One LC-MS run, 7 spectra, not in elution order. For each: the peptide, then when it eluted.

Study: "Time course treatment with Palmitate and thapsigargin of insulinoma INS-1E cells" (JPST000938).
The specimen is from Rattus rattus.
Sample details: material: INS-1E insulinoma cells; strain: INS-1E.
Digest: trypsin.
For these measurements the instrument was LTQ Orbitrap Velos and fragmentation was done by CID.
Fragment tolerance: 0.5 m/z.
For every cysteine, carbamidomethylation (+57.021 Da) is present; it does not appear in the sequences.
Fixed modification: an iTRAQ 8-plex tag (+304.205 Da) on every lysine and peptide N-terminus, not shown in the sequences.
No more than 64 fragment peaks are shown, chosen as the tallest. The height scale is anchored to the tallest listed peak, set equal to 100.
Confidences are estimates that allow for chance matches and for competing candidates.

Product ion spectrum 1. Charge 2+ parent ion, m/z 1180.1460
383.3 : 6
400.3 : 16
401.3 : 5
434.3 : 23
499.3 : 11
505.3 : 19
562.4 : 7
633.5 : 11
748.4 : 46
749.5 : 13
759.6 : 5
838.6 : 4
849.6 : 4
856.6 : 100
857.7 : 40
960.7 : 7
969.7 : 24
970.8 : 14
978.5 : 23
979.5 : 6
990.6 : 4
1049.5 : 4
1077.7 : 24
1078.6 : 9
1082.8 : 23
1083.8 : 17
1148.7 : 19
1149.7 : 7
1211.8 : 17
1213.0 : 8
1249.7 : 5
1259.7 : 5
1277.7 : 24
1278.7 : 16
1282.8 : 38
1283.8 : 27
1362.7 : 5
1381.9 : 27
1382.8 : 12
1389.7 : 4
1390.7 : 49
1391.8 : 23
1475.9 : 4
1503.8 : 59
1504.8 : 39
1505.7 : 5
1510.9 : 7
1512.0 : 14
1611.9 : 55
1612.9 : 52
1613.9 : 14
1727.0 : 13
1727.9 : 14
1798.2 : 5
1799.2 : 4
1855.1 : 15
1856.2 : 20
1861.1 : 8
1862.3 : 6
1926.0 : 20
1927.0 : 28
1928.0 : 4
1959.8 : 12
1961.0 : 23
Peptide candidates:
#1 EAGADTEVAELLPFLVPGAR	0.99
Peak assignments:
383.3 : 6 "y4-NH3"
400.3 : 16 "y4"
401.3 : 5 "y4 isotope"
434.3 : 23 "b1"
499.3 : 11 "y5"
505.3 : 19 "b2"
562.4 : 7 "b3"
633.5 : 11 "b4"
748.4 : 46 "b5"
749.5 : 13 "b5 isotope"
759.6 : 5 "y7"
838.6 : 4 "y8-H2O"
849.6 : 4 "b6"
856.6 : 100 "y8"
857.7 : 40 "y8 isotope"
960.7 : 7 "b7-H2O"
969.7 : 24 "y9"
970.8 : 14 "y9 isotope"
978.5 : 23 "b7"
979.5 : 6 "b7 isotope"
990.6 : 4 "n/a"
1049.5 : 4 "a8"
1077.7 : 24 "b8"
1078.6 : 9 "b8 isotope"
1082.8 : 23 "y10"
1083.8 : 17 "y10 isotope"
1148.7 : 19 "b9"
1149.7 : 7 "b9 isotope"
1211.8 : 17 "y11"
1213.0 : 8 "y11 isotope"
1249.7 : 5 "a10"
1259.7 : 5 "b10-H2O"
1277.7 : 24 "b10"
1278.7 : 16 "b10 isotope"
1282.8 : 38 "y12"
1283.8 : 27 "y12 isotope"
1362.7 : 5 "a11"
1381.9 : 27 "y13"
1382.8 : 12 "y13 isotope"
1389.7 : 4 "n/a"
1390.7 : 49 "b11"
1391.8 : 23 "b11 isotope"
1475.9 : 4 "a12"
1503.8 : 59 "b12"
1504.8 : 39 "b12 isotope"
1505.7 : 5 "n/a"
1510.9 : 7 "y14"
1512.0 : 14 "n/a"
1611.9 : 55 "y15"
1612.9 : 52 "y15 isotope"
1613.9 : 14 "n/a"
1727.0 : 13 "y16"
1727.9 : 14 "y16 isotope"
1798.2 : 5 "y17"
1799.2 : 4 "y17 isotope"
1855.1 : 15 "y18"
1856.2 : 20 "y18 isotope"
1861.1 : 8 "b15"
1862.3 : 6 "b15 isotope"
1926.0 : 20 "y19"
1927.0 : 28 "y19 isotope"
1928.0 : 4 "n/a"
1959.8 : 12 "n/a"
1961.0 : 23 "n/a"
RT (min): 67.2

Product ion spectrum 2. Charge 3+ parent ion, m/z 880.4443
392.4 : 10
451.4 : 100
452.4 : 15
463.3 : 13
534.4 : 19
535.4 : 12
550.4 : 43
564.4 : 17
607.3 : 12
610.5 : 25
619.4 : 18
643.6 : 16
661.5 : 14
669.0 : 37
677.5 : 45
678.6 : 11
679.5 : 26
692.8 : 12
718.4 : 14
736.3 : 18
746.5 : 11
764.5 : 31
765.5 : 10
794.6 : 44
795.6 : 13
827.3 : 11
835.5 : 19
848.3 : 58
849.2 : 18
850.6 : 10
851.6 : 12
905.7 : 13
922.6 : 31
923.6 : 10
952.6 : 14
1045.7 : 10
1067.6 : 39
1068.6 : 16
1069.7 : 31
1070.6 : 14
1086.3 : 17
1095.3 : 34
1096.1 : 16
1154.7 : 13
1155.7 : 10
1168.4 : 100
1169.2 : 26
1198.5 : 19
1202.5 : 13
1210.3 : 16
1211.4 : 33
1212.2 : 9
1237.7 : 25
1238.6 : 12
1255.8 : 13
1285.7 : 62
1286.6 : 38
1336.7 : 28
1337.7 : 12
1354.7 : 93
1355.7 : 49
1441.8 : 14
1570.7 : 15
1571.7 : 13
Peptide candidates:
#1 SATLSSTDSTVSEM(ox)QDEVK	0.99
Peak assignments:
392.4 : 10 "b1"
451.4 : 100 "y1"
452.4 : 15 "y1 isotope"
463.3 : 13 "b2"
534.4 : 19 "n/a"
535.4 : 12 "n/a"
550.4 : 43 "y2"
564.4 : 17 "b3"
607.3 : 12 "n/a"
610.5 : 25 "n/a"
619.4 : 18 "b10-H2O²⁺"
643.6 : 16 "y8²⁺"
661.5 : 14 "y3-H2O"
669.0 : 37 "b11-H2O²⁺"
677.5 : 45 "b4"
678.6 : 11 "b4 isotope"
679.5 : 26 "y3"
692.8 : 12 "y9²⁺"
718.4 : 14 "n/a"
736.3 : 18 "n/a"
746.5 : 11 "b5-H2O"
764.5 : 31 "b5"
765.5 : 10 "b5 isotope"
794.6 : 44 "y4"
795.6 : 13 "y4 isotope"
827.3 : 11 "n/a"
835.5 : 19 "y12-H2O²⁺"
848.3 : 58 "n/a"
849.2 : 18 "n/a"
850.6 : 10 "b14-H2O²⁺"
851.6 : 12 "b6"
905.7 : 13 "n/a"
922.6 : 31 "y5"
923.6 : 10 "n/a"
952.6 : 14 "b7"
1045.7 : 10 "b17²⁺"
1067.6 : 39 "b8"
1068.6 : 16 "b8 isotope"
1069.7 : 31 "y6"
1070.6 : 14 "y6 isotope"
1086.3 : 17 "b18-H2O²⁺"
1095.3 : 34 "b18²⁺"
1096.1 : 16 "n/a"
1154.7 : 13 "b9"
1155.7 : 10 "b9 isotope"
1168.4 : 100 "n/a"
1169.2 : 26 "n/a"
1198.5 : 19 "n/a"
1202.5 : 13 "n/a"
1210.3 : 16 "n/a"
1211.4 : 33 "n/a"
1212.2 : 9 "n/a"
1237.7 : 25 "b10-H2O"
1238.6 : 12 "b10-H2O isotope"
1255.8 : 13 "b10"
1285.7 : 62 "y8"
1286.6 : 38 "y8 isotope"
1336.7 : 28 "b11-H2O"
1337.7 : 12 "b11-H2O isotope"
1354.7 : 93 "b11"
1355.7 : 49 "b11 isotope"
1441.8 : 14 "b12"
1570.7 : 15 "b13"
1571.7 : 13 "b13 isotope"
RT (min): 37.8

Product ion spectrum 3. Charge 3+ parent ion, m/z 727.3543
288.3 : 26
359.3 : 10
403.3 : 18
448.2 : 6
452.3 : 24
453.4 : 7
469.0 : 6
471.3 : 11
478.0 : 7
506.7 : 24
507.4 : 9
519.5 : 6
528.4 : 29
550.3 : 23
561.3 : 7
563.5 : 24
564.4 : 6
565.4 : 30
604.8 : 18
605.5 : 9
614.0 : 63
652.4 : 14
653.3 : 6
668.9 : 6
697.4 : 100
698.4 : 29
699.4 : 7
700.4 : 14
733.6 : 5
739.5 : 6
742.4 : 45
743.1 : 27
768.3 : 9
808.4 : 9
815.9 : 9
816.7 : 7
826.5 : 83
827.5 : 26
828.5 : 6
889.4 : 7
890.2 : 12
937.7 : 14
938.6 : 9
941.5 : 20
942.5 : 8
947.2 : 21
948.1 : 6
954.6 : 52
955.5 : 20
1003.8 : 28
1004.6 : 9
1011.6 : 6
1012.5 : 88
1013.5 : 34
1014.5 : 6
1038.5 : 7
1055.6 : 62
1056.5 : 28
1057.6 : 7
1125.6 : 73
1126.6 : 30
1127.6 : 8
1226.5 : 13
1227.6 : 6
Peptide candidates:
#1 M(ox)ISSSDAITQEFM(ox)DLR	0.99
Peak assignments:
288.3 : 26 "y2"
359.3 : 10 "n/a"
403.3 : 18 "y3"
448.2 : 6 "n/a"
452.3 : 24 "b1"
453.4 : 7 "b1 isotope"
469.0 : 6 "n/a"
471.3 : 11 "b6²⁺"
478.0 : 7 "y7²⁺"
506.7 : 24 "n/a"
507.4 : 9 "n/a"
519.5 : 6 "y8-H2O²⁺"
528.4 : 29 "y8²⁺"
550.3 : 23 "y4"
561.3 : 7 "n/a"
563.5 : 24 "b8²⁺"
564.4 : 6 "n/a"
565.4 : 30 "b2"
604.8 : 18 "n/a"
605.5 : 9 "n/a"
614.0 : 63 "b9²⁺"
652.4 : 14 "b3"
653.3 : 6 "b3 isotope"
668.9 : 6 "n/a"
697.4 : 100 "y5"
698.4 : 29 "y5 isotope"
699.4 : 7 "n/a"
700.4 : 14 "n/a"
733.6 : 5 "b11-H2O²⁺"
739.5 : 6 "b4"
742.4 : 45 "b11²⁺"
743.1 : 27 "n/a"
768.3 : 9 "n/a"
808.4 : 9 "n/a"
815.9 : 9 "b12²⁺"
816.7 : 7 "n/a"
826.5 : 83 "y6 or b5"
827.5 : 26 "n/a"
828.5 : 6 "n/a"
889.4 : 7 "b13²⁺"
890.2 : 12 "n/a"
937.7 : 14 "n/a"
938.6 : 9 "n/a"
941.5 : 20 "b6"
942.5 : 8 "b6 isotope"
947.2 : 21 "b14²⁺"
948.1 : 6 "n/a"
954.6 : 52 "y7"
955.5 : 20 "y7 isotope"
1003.8 : 28 "b15²⁺"
1004.6 : 9 "n/a"
1011.6 : 6 "n/a"
1012.5 : 88 "b7"
1013.5 : 34 "b7 isotope"
1014.5 : 6 "n/a"
1038.5 : 7 "y8-NH3"
1055.6 : 62 "y8"
1056.5 : 28 "y8 isotope"
1057.6 : 7 "n/a"
1125.6 : 73 "b8"
1126.6 : 30 "b8 isotope"
1127.6 : 8 "n/a"
1226.5 : 13 "n/a"
1227.6 : 6 "n/a"
RT (min): 54.3

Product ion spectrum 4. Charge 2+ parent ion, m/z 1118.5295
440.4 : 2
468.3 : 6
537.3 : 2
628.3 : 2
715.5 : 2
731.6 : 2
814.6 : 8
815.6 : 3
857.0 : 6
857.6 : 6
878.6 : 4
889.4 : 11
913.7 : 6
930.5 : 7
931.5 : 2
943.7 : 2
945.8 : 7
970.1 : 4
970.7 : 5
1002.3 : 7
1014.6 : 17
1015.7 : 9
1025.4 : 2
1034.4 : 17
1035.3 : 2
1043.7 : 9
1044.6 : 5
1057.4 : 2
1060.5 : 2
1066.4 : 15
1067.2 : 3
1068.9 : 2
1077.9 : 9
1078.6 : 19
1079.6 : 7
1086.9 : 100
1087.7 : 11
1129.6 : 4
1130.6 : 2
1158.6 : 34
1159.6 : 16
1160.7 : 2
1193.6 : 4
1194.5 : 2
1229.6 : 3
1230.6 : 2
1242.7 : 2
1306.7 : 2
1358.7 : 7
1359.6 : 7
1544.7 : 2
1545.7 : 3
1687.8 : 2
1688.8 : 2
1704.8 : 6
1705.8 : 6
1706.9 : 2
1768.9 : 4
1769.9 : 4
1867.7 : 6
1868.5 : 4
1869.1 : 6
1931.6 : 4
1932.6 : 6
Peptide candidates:
#1 YCSSQIDAEM(ox)RDILQS	0.99
Peak assignments:
440.4 : 2 "a1"
468.3 : 6 "b1"
537.3 : 2 "n/a"
628.3 : 2 "b2"
715.5 : 2 "b3"
731.6 : 2 "n/a"
814.6 : 8 "n/a"
815.6 : 3 "n/a"
857.0 : 6 "n/a"
857.6 : 6 "n/a"
878.6 : 4 "y7"
889.4 : 11 "b12²⁺"
913.7 : 6 "n/a"
930.5 : 7 "b5"
931.5 : 2 "b5 isotope"
943.7 : 2 "n/a"
945.8 : 7 "n/a"
970.1 : 4 "n/a"
970.7 : 5 "n/a"
1002.3 : 7 "n/a"
1014.6 : 17 "n/a"
1015.7 : 9 "n/a"
1025.4 : 2 "n/a"
1034.4 : 17 "n/a"
1035.3 : 2 "n/a"
1043.7 : 9 "b6"
1044.6 : 5 "b6 isotope"
1057.4 : 2 "n/a"
1060.5 : 2 "n/a"
1066.4 : 15 "b15²⁺"
1067.2 : 3 "n/a"
1068.9 : 2 "n/a"
1077.9 : 9 "n/a"
1078.6 : 19 "y9"
1079.6 : 7 "y9 isotope"
1086.9 : 100 "n/a"
1087.7 : 11 "n/a"
1129.6 : 4 "n/a"
1130.6 : 2 "n/a"
1158.6 : 34 "b7"
1159.6 : 16 "b7 isotope"
1160.7 : 2 "n/a"
1193.6 : 4 "y10"
1194.5 : 2 "y10 isotope"
1229.6 : 3 "b8"
1230.6 : 2 "b8 isotope"
1242.7 : 2 "n/a"
1306.7 : 2 "y11"
1358.7 : 7 "b9"
1359.6 : 7 "b9 isotope"
1544.7 : 2 "n/a"
1545.7 : 3 "n/a"
1687.8 : 2 "n/a"
1688.8 : 2 "n/a"
1704.8 : 6 "n/a"
1705.8 : 6 "n/a"
1706.9 : 2 "n/a"
1768.9 : 4 "y15"
1769.9 : 4 "y15 isotope"
1867.7 : 6 "n/a"
1868.5 : 4 "n/a"
1869.1 : 6 "n/a"
1931.6 : 4 "n/a"
1932.6 : 6 "n/a"
RT (min): 46.9

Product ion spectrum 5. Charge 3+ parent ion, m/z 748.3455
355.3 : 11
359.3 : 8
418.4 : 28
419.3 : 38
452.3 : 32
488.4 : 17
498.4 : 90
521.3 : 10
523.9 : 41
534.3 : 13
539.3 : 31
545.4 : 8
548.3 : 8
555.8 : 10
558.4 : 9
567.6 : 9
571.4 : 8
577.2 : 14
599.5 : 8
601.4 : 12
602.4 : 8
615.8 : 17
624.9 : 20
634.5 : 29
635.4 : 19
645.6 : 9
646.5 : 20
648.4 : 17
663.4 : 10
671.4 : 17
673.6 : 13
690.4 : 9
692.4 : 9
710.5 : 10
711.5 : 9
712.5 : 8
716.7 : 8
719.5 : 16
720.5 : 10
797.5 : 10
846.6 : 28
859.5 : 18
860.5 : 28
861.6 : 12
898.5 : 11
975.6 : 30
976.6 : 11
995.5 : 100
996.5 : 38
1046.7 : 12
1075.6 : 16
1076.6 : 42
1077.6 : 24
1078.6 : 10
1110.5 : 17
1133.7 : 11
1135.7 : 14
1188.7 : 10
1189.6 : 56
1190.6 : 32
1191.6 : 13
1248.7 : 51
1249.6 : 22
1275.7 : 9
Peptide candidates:
#1 M(ox)SPPLEASDPYSNDPM(ox)R	0.99
Peak assignments:
355.3 : 11 "n/a"
359.3 : 8 "n/a"
418.4 : 28 "n/a"
419.3 : 38 "y3"
452.3 : 32 "b1"
488.4 : 17 "n/a"
498.4 : 90 "y8²⁺"
521.3 : 10 "n/a"
523.9 : 41 "b7²⁺"
534.3 : 13 "y4"
539.3 : 31 "b2"
545.4 : 8 "n/a"
548.3 : 8 "n/a"
555.8 : 10 "y9²⁺"
558.4 : 9 "b8-H2O²⁺"
567.6 : 9 "b8²⁺"
571.4 : 8 "n/a"
577.2 : 14 "n/a"
599.5 : 8 "y10²⁺"
601.4 : 12 "n/a"
602.4 : 8 "n/a"
615.8 : 17 "n/a"
624.9 : 20 "b9²⁺"
634.5 : 29 "n/a"
635.4 : 19 "n/a"
645.6 : 9 "n/a"
646.5 : 20 "n/a"
648.4 : 17 "y5"
663.4 : 10 "n/a"
671.4 : 17 "n/a"
673.6 : 13 "b10²⁺"
690.4 : 9 "n/a"
692.4 : 9 "n/a"
710.5 : 10 "n/a"
711.5 : 9 "n/a"
712.5 : 8 "n/a"
716.7 : 8 "n/a"
719.5 : 16 "n/a"
720.5 : 10 "n/a"
797.5 : 10 "n/a"
846.6 : 28 "b5 or b13-H2O²⁺"
859.5 : 18 "n/a"
860.5 : 28 "n/a"
861.6 : 12 "n/a"
898.5 : 11 "y7"
975.6 : 30 "b6"
976.6 : 11 "b6 isotope"
995.5 : 100 "y8"
996.5 : 38 "y8 isotope"
1046.7 : 12 "b7"
1075.6 : 16 "n/a"
1076.6 : 42 "n/a"
1077.6 : 24 "n/a"
1078.6 : 10 "n/a"
1110.5 : 17 "y9"
1133.7 : 11 "b8"
1135.7 : 14 "n/a"
1188.7 : 10 "n/a"
1189.6 : 56 "n/a"
1190.6 : 32 "n/a"
1191.6 : 13 "n/a"
1248.7 : 51 "b9"
1249.6 : 22 "b9 isotope"
1275.7 : 9 "n/a"
RT (min): 38.1

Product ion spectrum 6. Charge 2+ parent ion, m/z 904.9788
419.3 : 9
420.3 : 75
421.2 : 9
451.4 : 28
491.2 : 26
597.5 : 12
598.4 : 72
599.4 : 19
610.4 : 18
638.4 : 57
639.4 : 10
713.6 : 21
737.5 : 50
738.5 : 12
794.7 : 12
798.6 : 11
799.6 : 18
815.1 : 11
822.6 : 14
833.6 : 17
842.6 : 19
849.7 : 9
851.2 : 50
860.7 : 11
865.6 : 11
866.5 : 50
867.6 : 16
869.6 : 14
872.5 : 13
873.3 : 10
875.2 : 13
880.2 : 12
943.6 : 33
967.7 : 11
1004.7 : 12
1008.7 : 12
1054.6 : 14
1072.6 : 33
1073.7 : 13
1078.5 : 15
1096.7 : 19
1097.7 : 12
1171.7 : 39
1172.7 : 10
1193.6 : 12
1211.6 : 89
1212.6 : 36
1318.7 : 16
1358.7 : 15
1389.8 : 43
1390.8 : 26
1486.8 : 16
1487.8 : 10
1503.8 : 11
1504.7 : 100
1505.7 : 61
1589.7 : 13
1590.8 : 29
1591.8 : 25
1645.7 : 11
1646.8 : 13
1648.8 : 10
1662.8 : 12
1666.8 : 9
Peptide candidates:
#1 DAFVETEDFK	0.99
Peak assignments:
419.3 : 9 "n/a"
420.3 : 75 "b1"
421.2 : 9 "b1 isotope"
451.4 : 28 "y1"
491.2 : 26 "n/a"
597.5 : 12 "n/a"
598.4 : 72 "y2"
599.4 : 19 "y2 isotope"
610.4 : 18 "a3"
638.4 : 57 "b3"
639.4 : 10 "b3 isotope"
713.6 : 21 "y3"
737.5 : 50 "b4"
738.5 : 12 "b4 isotope"
794.7 : 12 "n/a"
798.6 : 11 "n/a"
799.6 : 18 "n/a"
815.1 : 11 "n/a"
822.6 : 14 "n/a"
833.6 : 17 "n/a"
842.6 : 19 "y4"
849.7 : 9 "n/a"
851.2 : 50 "n/a"
860.7 : 11 "n/a"
865.6 : 11 "n/a"
866.5 : 50 "b5"
867.6 : 16 "b5 isotope"
869.6 : 14 "n/a"
872.5 : 13 "n/a"
873.3 : 10 "n/a"
875.2 : 13 "n/a"
880.2 : 12 "n/a"
943.6 : 33 "y5"
967.7 : 11 "b6"
1004.7 : 12 "n/a"
1008.7 : 12 "n/a"
1054.6 : 14 "y6-H2O"
1072.6 : 33 "y6"
1073.7 : 13 "y6 isotope"
1078.5 : 15 "b7-H2O"
1096.7 : 19 "b7"
1097.7 : 12 "b7 isotope"
1171.7 : 39 "y7"
1172.7 : 10 "y7 isotope"
1193.6 : 12 "b8-H2O"
1211.6 : 89 "b8"
1212.6 : 36 "b8 isotope"
1318.7 : 16 "y8"
1358.7 : 15 "b9"
1389.8 : 43 "y9"
1390.8 : 26 "y9 isotope"
1486.8 : 16 "n/a"
1487.8 : 10 "n/a"
1503.8 : 11 "n/a"
1504.7 : 100 "n/a"
1505.7 : 61 "n/a"
1589.7 : 13 "n/a"
1590.8 : 29 "n/a"
1591.8 : 25 "n/a"
1645.7 : 11 "n/a"
1646.8 : 13 "n/a"
1648.8 : 10 "n/a"
1662.8 : 12 "n/a"
1666.8 : 9 "n/a"
RT (min): 47.3

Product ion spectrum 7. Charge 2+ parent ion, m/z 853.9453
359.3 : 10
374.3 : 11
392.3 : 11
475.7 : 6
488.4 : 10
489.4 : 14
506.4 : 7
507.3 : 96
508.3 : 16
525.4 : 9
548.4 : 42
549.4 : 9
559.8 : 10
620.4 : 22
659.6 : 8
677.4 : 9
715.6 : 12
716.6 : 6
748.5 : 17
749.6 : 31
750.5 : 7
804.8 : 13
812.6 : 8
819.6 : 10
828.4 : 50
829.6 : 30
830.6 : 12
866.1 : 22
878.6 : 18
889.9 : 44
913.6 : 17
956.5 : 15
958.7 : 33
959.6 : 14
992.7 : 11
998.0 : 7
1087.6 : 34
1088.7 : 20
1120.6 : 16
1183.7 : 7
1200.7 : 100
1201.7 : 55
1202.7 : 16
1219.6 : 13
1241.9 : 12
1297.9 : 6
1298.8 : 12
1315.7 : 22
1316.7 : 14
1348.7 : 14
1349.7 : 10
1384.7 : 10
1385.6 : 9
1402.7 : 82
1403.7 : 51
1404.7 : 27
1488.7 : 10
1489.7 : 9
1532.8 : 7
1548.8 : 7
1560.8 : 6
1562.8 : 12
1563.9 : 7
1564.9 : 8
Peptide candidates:
#1 SDIEENGAVEIAR	0.99
Peak assignments:
359.3 : 10 "y3"
374.3 : 11 "n/a"
392.3 : 11 "b1"
475.7 : 6 "n/a"
488.4 : 10 "y4"
489.4 : 14 "b2-H2O"
506.4 : 7 "n/a"
507.3 : 96 "b2"
508.3 : 16 "b2 isotope"
525.4 : 9 "n/a"
548.4 : 42 "n/a"
549.4 : 9 "n/a"
559.8 : 10 "n/a"
620.4 : 22 "b3"
659.6 : 8 "n/a"
677.4 : 9 "n/a"
715.6 : 12 "y7"
716.6 : 6 "y7 isotope"
748.5 : 17 "n/a"
749.6 : 31 "b4"
750.5 : 7 "b4 isotope"
804.8 : 13 "n/a"
812.6 : 8 "y8-NH3"
819.6 : 10 "n/a"
828.4 : 50 "n/a"
829.6 : 30 "y8"
830.6 : 12 "y8 isotope"
866.1 : 22 "n/a"
878.6 : 18 "b5"
889.9 : 44 "n/a"
913.6 : 17 "n/a"
956.5 : 15 "n/a"
958.7 : 33 "y9"
959.6 : 14 "y9 isotope"
992.7 : 11 "b6"
998.0 : 7 "n/a"
1087.6 : 34 "y10"
1088.7 : 20 "y10 isotope"
1120.6 : 16 "b8"
1183.7 : 7 "y11-NH3"
1200.7 : 100 "y11"
1201.7 : 55 "y11 isotope"
1202.7 : 16 "n/a"
1219.6 : 13 "b9"
1241.9 : 12 "n/a"
1297.9 : 6 "n/a"
1298.8 : 12 "y12-NH3"
1315.7 : 22 "y12"
1316.7 : 14 "y12 isotope"
1348.7 : 14 "b10"
1349.7 : 10 "b10 isotope"
1384.7 : 10 "n/a"
1385.6 : 9 "n/a"
1402.7 : 82 "n/a"
1403.7 : 51 "n/a"
1404.7 : 27 "n/a"
1488.7 : 10 "n/a"
1489.7 : 9 "n/a"
1532.8 : 7 "b12"
1548.8 : 7 "n/a"
1560.8 : 6 "n/a"
1562.8 : 12 "n/a"
1563.9 : 7 "n/a"
1564.9 : 8 "n/a"
RT (min): 39.1